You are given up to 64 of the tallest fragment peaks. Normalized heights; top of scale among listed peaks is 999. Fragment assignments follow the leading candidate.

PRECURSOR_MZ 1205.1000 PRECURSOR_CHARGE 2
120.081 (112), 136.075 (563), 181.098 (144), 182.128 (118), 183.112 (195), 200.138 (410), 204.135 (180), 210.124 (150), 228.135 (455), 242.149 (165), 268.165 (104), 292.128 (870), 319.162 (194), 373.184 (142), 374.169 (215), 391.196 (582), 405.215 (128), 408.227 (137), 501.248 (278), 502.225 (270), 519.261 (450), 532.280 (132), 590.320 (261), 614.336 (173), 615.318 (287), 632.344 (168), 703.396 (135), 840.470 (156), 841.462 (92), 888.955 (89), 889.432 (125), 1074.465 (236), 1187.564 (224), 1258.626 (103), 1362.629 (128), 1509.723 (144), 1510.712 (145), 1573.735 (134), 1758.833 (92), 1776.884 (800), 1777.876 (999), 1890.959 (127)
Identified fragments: 204.135 y2 +GK, 319.162 y3 +D, 590.320 y6 +ASI, 703.396 y7 +I, 840.470 y8 +H, 1362.629 y12, 1509.723 y13 +F, 1776.884 y16 +PGL, 888.955 y16++, 228.135 b2 +QV, 391.196 b3 +Y, 519.261 b4 +Q, 632.344 b5 +L, 210.124 b2-H2O, 373.184 b3-H2O, 374.169 b3-NH3, 501.248 b4-H2O, 502.225 b4-NH3, 614.336 b5-H2O, 615.318 b5-NH3, 200.138 a2, 242.149 internal QL, 268.165 internal LPG, 405.215 internal YQL, 120.081 immonium F, 136.075 immonium Y, 1777.876 y16 13C
Sequences that fit:
#1 QVYQLPGLFC[+57.0215]YAQHIASIDGK selected as M+1 - tentative
#2 QVYQLPGLFC[+57.0215]YAQ[+0.9840]HIASIDGK - tentative
Observed mass: 2408.185 Da (M+1 peak)

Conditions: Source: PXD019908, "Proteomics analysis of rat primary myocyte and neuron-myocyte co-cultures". The analysed material came from Rattus norvegicus. Digestion protease: trypsin. Instrument of acquisition: Q Exactive.